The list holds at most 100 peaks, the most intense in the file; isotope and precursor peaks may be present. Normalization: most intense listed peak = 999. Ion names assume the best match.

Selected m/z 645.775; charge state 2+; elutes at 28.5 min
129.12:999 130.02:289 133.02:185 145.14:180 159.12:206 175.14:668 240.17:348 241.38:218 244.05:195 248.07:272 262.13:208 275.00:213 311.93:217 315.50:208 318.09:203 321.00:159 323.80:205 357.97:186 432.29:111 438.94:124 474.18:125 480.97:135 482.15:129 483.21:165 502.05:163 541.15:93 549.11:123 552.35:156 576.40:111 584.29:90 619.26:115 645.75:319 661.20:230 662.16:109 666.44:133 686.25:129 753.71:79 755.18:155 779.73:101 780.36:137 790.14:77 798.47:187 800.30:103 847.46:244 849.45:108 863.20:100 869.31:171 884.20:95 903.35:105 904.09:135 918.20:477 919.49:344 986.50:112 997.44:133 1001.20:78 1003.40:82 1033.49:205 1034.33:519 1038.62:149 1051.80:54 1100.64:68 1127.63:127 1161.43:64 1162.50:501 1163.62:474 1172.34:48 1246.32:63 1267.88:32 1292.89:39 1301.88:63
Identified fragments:
175.14	y1
661.20	y4
790.14	y5
847.46	y6
918.20	y7
1033.49	y8
1162.50	y9
318.09	y2-NH3
240.17	b2-H2O
483.21	b5-H2O
662.16	y4 13C
Possible peptides:
* KEDAGEYYC[Carbamidomethyl]R	secure
Elemental formula: C54H79N15O20S; Explained intensity: 25%; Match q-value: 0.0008; Protein: Junctional adhesion molecule 3B (jam3b, A3KPA0); Residues: 203-212; Organism: Danio rerio; Precursor neutral mass: 1289.535 Da; Residues the ladder does not order: Y7-C9

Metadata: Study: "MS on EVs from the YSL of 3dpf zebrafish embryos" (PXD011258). Organism: Danio rerio. Proteolysis was carried out with trypsin. Fragmentation was carried out by HCD, with LTQ Orbitrap as the instrument. The fragment scans are low resolution (about ±0.5 m/z).